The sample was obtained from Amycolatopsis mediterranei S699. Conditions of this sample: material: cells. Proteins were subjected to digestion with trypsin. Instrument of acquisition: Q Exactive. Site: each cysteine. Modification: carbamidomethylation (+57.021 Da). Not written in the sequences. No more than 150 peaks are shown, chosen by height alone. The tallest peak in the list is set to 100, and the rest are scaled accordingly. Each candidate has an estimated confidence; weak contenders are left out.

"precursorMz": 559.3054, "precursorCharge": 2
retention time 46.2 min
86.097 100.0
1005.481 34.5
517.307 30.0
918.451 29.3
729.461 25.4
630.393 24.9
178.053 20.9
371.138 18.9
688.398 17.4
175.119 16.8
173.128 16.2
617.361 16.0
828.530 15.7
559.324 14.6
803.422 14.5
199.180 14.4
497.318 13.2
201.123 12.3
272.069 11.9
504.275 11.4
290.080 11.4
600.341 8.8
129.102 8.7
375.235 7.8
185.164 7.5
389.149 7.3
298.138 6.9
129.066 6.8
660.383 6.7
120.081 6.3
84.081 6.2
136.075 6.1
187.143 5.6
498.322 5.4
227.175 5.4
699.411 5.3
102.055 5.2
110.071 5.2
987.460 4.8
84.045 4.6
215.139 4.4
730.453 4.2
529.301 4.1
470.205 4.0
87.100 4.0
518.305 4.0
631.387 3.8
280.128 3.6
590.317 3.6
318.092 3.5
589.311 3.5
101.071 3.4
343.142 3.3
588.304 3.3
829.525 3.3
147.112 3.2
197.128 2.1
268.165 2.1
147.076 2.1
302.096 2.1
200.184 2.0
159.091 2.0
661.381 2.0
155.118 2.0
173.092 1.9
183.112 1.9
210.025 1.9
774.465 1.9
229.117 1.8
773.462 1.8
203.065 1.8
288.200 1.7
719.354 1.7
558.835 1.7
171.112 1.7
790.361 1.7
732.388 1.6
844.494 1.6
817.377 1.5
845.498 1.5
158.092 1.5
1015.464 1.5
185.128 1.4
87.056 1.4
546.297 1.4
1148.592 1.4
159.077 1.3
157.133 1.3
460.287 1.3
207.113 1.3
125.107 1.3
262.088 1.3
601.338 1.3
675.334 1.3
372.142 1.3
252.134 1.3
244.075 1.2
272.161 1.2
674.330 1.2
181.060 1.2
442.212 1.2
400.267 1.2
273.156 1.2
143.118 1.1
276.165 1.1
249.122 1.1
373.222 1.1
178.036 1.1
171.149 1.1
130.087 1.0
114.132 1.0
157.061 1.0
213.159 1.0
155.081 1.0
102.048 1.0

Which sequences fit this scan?
- ECVVIGAITR 99%

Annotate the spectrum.
86.097 [immonium L/I], 517.307 [y5], 729.461 [y7], 630.393 [y6], 371.138 [b3-18], 175.119 [y1], 828.530 [y8], 272.069 [b2-18], 290.080 [b2], 185.164 [internal VI-28], 389.149 [b3], 129.066 [internal GA], 187.143 [internal IT-28], 102.055 [a1], 84.045 [immonium E-18], 215.139 [internal IT], 470.205 [b4-18], 87.100 [immonium L/I+i], 518.305 [y5+i], 101.071 [internal GA-28], 197.128 [internal IT-18], 171.112 [internal IG], 158.092 [y1-17], 185.128 [internal AI], 157.133 [internal AI-28], 460.287 [y4], 262.088 [a2], 372.142 [b3-18+i], 143.118 [internal IG-28], 276.165 [y2], 213.159 [internal VI]
Further peaks fit a co-eluting peptide: ILSGGVDSTALYPPKR, charge 3, m/z 558.65; its peaks: 227.175 [b2], 400.267 [y3], 497.318 [y4], 660.383 [y5], 773.462 [y6]